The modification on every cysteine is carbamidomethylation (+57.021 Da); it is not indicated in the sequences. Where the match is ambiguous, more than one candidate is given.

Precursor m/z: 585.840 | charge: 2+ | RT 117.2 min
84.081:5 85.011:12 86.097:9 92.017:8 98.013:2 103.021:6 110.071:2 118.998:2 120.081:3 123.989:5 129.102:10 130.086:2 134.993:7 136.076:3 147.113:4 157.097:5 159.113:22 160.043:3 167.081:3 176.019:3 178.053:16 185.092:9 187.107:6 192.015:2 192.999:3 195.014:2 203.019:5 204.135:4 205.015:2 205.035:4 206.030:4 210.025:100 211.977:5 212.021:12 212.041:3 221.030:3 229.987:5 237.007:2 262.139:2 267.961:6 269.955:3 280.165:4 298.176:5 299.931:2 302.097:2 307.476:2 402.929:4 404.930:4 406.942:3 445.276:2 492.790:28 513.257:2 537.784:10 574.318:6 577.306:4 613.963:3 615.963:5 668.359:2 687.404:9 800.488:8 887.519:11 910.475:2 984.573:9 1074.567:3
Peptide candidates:
  SVPSLIEQLGK (99%)
Calculated mass: 1169.6656 Da | Cleavages seen: 8 of 10 | Observed mass: 1169.665 Da | Order not fixed by the main ion series: S1-V2, Q8-L9
Fragment assignments:
- y1, 147.113
- y2, 204.135
- y4, 445.276
- y5, 574.318
- y6, 687.404
- y7, 800.488
- y8, 887.519
- y9, 984.573
- y9^2, 492.790
- b2, 187.107
- y1-H2O, 129.102
- y1-NH3, 130.086
- a2, 159.113
- int(PSL-H2O), 280.165
- int(PSL), 298.176
- int(PSLIEQ), 668.359
- imm. K-NH3, 84.081
- imm. L/I, 86.097

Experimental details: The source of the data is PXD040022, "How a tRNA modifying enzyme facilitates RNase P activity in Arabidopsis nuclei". Taxon: Nicotiana benthamiana. The sample: material: leaves; extract: immunoprecipitation. The proteins had been digested by trypsin. The data come from Q Exactive.